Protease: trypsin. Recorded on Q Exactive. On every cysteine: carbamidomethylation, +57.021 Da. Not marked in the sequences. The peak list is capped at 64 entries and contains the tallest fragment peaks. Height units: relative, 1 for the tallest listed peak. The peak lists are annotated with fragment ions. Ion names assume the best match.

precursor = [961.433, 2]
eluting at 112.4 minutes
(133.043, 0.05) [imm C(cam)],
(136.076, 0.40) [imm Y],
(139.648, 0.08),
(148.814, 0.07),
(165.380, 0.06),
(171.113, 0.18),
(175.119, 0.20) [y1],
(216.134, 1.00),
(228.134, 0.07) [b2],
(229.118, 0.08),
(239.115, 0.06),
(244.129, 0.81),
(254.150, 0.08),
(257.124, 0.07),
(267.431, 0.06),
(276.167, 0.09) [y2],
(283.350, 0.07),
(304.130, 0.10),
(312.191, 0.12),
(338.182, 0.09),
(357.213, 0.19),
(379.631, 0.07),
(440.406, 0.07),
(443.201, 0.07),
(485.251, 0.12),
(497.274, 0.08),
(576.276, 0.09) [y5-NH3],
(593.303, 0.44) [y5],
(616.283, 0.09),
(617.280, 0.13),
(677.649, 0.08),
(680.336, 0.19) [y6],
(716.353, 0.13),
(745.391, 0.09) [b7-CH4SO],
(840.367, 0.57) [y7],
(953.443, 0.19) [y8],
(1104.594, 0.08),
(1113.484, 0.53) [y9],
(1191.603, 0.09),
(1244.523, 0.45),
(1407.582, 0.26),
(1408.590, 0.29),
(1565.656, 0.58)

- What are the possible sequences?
  NLIGTYM(ox)CICSPGYTR
ID confidence: 0.99

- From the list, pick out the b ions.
  b2.

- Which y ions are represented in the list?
  y1, y2, y5, y6, y7, y8 and y9.

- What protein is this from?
  Fibrillin-1 (fbn1, A0A8P4KN02), residues 2306 to 2321.

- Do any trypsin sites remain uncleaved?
  Count: 0.